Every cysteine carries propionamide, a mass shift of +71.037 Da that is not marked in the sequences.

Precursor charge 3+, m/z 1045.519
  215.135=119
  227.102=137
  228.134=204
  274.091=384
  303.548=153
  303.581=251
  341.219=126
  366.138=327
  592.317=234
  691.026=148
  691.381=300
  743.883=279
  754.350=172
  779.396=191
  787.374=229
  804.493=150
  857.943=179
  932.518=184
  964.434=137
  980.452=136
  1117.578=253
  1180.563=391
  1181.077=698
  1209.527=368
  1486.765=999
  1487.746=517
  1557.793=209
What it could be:
- LPGFTETAACM(ox)PTGLAPEQEAQLVQAAFR [60%]
- another sequence or form [40%]
Assigned peaks: 592.32 is y_5+; 691.38 is y_6+; 932.52 is y_8+; 1486.77 is y_13+; 743.88 is y_13++; 1557.79 is y_14+; 779.40 is y_14++; 1209.53 is b_11+; 341.22 is internal-QLV

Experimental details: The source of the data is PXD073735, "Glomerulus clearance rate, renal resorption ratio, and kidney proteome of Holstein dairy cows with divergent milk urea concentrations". Sample organism: Bos taurus. The sample: strain: German Holstein; material: kidney cortex and medulla; medium: total mixed ration, 15% crude protein. The proteins were cleaved with trypsin. Data acquired on Q Exactive HF.